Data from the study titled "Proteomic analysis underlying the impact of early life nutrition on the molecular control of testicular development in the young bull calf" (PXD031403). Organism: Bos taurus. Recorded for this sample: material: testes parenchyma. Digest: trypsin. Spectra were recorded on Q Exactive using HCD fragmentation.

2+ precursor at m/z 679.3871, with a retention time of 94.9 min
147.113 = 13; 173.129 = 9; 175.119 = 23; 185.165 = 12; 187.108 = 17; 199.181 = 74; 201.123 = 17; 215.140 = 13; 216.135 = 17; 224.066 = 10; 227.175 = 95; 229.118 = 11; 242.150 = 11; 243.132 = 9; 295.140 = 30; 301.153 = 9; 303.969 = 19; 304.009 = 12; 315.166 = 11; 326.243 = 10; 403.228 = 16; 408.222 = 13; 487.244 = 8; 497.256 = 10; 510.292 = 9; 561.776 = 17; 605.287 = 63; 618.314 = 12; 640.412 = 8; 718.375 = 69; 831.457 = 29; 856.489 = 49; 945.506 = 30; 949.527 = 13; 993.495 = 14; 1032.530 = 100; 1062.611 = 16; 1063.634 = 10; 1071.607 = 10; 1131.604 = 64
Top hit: LLVSNLISDVER - 99%
Modifications: none
Elemental formula: C59H104N16O20
Monoisotopic mass: 1356.7613 Da
Explained intensity: 68%
Cleavages seen: 8 of 11
Peak annotations:
147.113 = 13 none; 173.129 = 9 IS-CO internal; 175.119 = 23 y1+; 185.165 = 12 none; 187.108 = 17 VS internal; 199.181 = 74 a2+; 201.123 = 17 IS internal; 215.140 = 13 none; 216.135 = 17 none; 224.066 = 10 none; 227.175 = 95 b2+; 229.118 = 11 VE internal; 242.150 = 11 none; 243.132 = 9 none; 295.140 = 30 none; 301.153 = 9 VSN internal; 303.969 = 19 none; 304.009 = 12 none; 315.166 = 11 SNL internal; 326.243 = 10 b3+; 403.228 = 16 y3+; 408.222 = 13 none; 487.244 = 8 none; 497.256 = 10 none; 510.292 = 9 b5-NH3+; 561.776 = 17 none; 605.287 = 63 y5+; 618.314 = 12 none; 640.412 = 8 b6+; 718.375 = 69 y6+; 831.457 = 29 y7+; 856.489 = 49 none; 945.506 = 30 y8+; 949.527 = 13 none; 993.495 = 14 none; 1032.530 = 100 y9+; 1062.611 = 16 none; 1063.634 = 10 none; 1071.607 = 10 none; 1131.604 = 64 y10+